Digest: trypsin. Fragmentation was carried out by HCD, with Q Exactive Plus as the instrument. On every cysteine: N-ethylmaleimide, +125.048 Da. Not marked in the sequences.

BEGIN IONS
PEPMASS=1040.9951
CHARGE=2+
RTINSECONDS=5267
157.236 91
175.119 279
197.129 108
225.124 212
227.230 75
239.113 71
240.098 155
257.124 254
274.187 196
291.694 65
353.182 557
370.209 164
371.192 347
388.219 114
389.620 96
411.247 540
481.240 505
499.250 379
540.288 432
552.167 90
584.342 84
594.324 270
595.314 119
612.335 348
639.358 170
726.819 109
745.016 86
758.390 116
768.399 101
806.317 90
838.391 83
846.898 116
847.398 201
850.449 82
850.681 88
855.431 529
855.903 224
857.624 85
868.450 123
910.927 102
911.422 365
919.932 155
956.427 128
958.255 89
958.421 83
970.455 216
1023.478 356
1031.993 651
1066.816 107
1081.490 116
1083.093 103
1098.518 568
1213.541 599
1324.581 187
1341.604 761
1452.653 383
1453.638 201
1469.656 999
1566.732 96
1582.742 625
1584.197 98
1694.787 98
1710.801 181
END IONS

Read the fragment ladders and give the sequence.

Taking the precursor at m/z 1040.9951 with its charge of 2+, we get a neutral mass of 2079.976 Da.

y ions in order from the C-terminus, measured from water plus a proton (19.018):
y1 175.119: +156.101 = R
y2 274.187: +99.068 = V
y3 411.247: +137.060 = H
y4 540.288: +129.041 = E
y5 639.358: +99.070 = V
y6 768.399: +129.041 = E
y7 855.431: +87.032 = S
y8 970.455: +115.024 = D
y9 1098.518: +128.063 = Q
y10 1213.541: +115.023 = D
y11 1341.604: +128.063 = Q
y12 1469.656: +128.052 = Q
y13 1582.742: +113.086 = L/I
y14 1710.801: +128.059 = Q
Subtract the last y ion from the whole peptide (MH+): 370.18 = a gap, left open

Series: b; read from: N-terminus; start: a proton (1.007):
b(n) 371.192: +370.185 = a gap, left open
b(n) 499.250: +128.058 = Q
b(n) 612.335: +113.085 = L/I
b(n) 868.450: +256.115 = a gap consistent with Q + Q

Sequence with mass gaps: [gap 370.185]QLQQDQDSEVEHVR. L = Leu or Ile.

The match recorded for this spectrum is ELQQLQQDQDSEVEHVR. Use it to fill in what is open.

370.185: ELQ, 370.185 by calculation
Peptide mass: 2079.982 Da (calculated).

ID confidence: near certain
Peak assignments:
- y(1), 175.119
- y(2), 274.187
- y(3), 411.247
- y(4), 540.288
- y(5), 639.358
- y(6), 768.399
- y(7), 855.431
- y(8), 970.455
- y(9), 1098.518
- y(10), 1213.541
- y(11), 1341.604
- y(12), 1469.656
- y(13), 1582.742
- y(14), 1710.801
- y(14)^2, 855.903
- y(15)^2, 919.932
- b(3), 371.192
- b(4), 499.250
- b(5), 612.335
- b(7), 868.450
- y(9)-NH3, 1081.490
- y(11)-NH3, 1324.581
- y(12)-NH3^2, 726.819
- y(14)-H2O^2, 846.898
- y(14)-NH3^2, 847.398
- y(15)-H2O^2, 910.927
- y(15)-NH3^2, 911.422
- b(2)-H2O, 225.124
- b(3)-H2O, 353.182
- b(4)-H2O, 481.240
- b(5)-H2O, 594.324
- b(5)-NH3, 595.314
- b(7)-H2O, 850.449
- a(5), 584.342
- parent-H2O^2, 1031.993
- internal-QQ, 257.124
- internal-LQQ, 370.209